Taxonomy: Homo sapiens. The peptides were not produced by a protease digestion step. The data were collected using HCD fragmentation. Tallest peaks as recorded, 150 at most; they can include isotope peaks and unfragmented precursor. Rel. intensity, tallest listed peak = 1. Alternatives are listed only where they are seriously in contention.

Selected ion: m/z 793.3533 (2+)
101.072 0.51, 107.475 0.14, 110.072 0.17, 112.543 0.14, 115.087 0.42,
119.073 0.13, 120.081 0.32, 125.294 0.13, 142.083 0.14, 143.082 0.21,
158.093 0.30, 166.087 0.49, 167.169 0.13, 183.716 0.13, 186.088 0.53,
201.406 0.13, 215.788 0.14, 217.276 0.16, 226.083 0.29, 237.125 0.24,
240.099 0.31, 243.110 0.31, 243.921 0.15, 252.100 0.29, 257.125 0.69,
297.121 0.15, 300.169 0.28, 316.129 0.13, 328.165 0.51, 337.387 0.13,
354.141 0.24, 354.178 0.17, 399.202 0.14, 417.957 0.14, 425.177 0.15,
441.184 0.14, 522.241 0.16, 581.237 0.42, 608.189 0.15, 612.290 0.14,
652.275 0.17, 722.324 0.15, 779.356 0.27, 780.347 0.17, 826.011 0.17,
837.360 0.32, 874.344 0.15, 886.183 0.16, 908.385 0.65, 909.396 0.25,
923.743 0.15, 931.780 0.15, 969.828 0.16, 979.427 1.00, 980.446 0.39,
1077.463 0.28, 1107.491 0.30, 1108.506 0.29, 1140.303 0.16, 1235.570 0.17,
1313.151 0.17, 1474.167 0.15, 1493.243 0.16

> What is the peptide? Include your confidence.
AANAAQHDEAQQNAF
Confidence in the match: 99%

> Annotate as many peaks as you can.
166.087 y1, 237.125 y2, 722.324 y13(2+), 143.082 b2, 257.125 b3, 328.165 b4, 399.202 b5, 779.356 b8, 908.385 b9, 979.427 b10, 1107.491 b11, 240.099 b3-17, 115.087 a2, 300.169 a4, 101.072 Q immonium, 110.072 H immonium, 120.081 F immonium, 909.396 b9 iso1

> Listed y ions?
y1, y2 and y13.